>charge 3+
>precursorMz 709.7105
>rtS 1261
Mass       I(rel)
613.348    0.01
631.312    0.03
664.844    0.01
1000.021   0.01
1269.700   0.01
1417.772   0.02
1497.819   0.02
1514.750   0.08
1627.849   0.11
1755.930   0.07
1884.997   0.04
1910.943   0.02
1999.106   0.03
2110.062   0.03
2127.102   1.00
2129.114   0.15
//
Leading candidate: [Acetyl]-SIEKIWAREILDSRGNPT (0.90)
Modifications: acetylation on the N-terminus | Share of listed intensity explained: 83% | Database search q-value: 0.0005 | Observed mass: 2126.110 Da | Order not fixed by the main ion series: S1-I2, A7-D12, S13-T18
Identified fragments: 613.348 is b(5), 631.312 is y(6), 664.844 is y(12)++, 1514.750 is y(13), 1627.849 is y(14), 1755.930 is y(15), 1884.997 is y(16), 2127.102 is prec

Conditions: The sample derives from Mus musculus. Protease: none. Acquired on timsTOF Pro.